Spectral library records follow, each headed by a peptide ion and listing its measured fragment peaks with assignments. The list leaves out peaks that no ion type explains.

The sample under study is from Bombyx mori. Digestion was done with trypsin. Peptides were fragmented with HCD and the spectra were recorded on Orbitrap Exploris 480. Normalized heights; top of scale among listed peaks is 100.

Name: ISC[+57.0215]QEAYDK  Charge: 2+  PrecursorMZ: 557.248
129.10 17 y1-H2O
130.09 10 y1-NH3
133.04 21 imm C(cam)
136.08 10 imm Y
147.11 20 y1
173.13 38 a2
201.12 21 b2
220.08 4 int SC[+57.0215]-CO
230.11 2 int QE-CO
244.13 4 y2-H2O
248.07 13 int SC[+57.0215]
258.11 6 int QE
262.14 22 y2
279.10 3 int YD
289.10 13 int C[+57.0215]Q
329.15 7 int QEA
343.14 9 b3-H2O
376.13 6 int SC[+57.0215]Q
418.14 9 int C[+57.0215]QE
425.20 27 y3
448.18 5 y7-H2O^2
448.68 6 y7-NH3^2
457.19 13 y7^2
489.18 10 int C[+57.0215]QEA
496.24 29 y4
500.71 2 y8^2
505.17 10 int SC[+57.0215]QE
607.27 7 y5-H2O
625.28 27 y5
735.33 7 y6-H2O
736.32 23 y6-NH3
753.34 24 y6
896.34 5 y7-NH3
913.37 41 y7
982.39 9 y8-H2O
1000.41 100 y8
Assignment confidence: very high, 99%

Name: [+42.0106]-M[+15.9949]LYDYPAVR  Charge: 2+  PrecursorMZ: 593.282
136.08 100 imm Y
162.06 4 a1
169.10 3 int PA
175.12 13 y1
190.05 61 b1
249.16 8 int LY-CO
261.12 2 int YP
268.17 2 int PAV
277.16 2 int LY
303.14 6 b2
392.18 4 int LYD
425.25 6 y4-NH3
442.28 13 y4
588.32 2 y5-NH3
605.34 35 y5
720.37 21 y6
883.43 17 y7
996.52 17 y8
Assignment confidence: high, 90%

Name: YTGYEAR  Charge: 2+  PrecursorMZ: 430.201
102.06 4 imm E
112.09 4 imm R-NH3
136.08 100 imm Y
158.09 7 y1-NH3
175.12 23 y1
237.12 14 a2
246.16 10 y2
265.12 3 b2
375.20 3 y3
538.27 3 y4
595.29 33 y5
696.33 21 y6
Assignment confidence: very high, 99%

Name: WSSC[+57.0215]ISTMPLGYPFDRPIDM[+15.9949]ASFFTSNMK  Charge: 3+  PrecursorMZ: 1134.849
246.13 27 a2
248.07 34 int SC[+57.0215]
256.11 9 b2-H2O
268.17 18 int PLG
274.12 41 b2
278.15 20 y2
317.09 10 int SSC[+57.0215]-H2O
335.10 16 int SSC[+57.0215]
343.14 41 b3-H2O
361.15 32 b3
392.20 23 y3
448.19 17 int SSC[+57.0215]I
462.20 10 y4-NH3
479.23 33 y4
493.19 9 a4
503.17 15 b4-H2O
521.18 17 b4
580.28 28 y5
606.27 14 a5
634.27 12 b5
727.35 18 y6
874.42 10 y7
978.47 19 y17-CH4SO^2
1010.47 33 y17^2
1088.52 13 y19-CH4SO^2
1115.52 15 y10-CH4SO
1120.52 21 y19^2
1179.52 19 y10
1193.58 82 y21-CH4SO^2
1217.08 13 y21-NH3^2
1225.58 100 y21^2
1259.10 16 y22-CH4SO^2
1291.10 19 y22^2
1309.62 13 y23-CH4SO^2
1341.62 14 y23^2
1353.14 32 y24-CH4SO^2
1385.14 37 y24^2
1441.68 12 y25^2
1596.79 10 y14-CH4SO
1660.80 13 y14
1955.94 11 y17-CH4SO
2019.94 11 y17
Assignment confidence: very high, 99%

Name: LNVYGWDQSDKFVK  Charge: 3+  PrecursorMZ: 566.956
159.09 54 imm W
200.14 16 a2
211.11 31 b2-NH3
228.13 100 b2
521.35 13 y4
605.30 25 y10^2
686.83 18 y11^2
723.41 17 y6
851.47 17 y7
966.49 45 y8
1209.60 30 y10
Assignment confidence: very high, 99%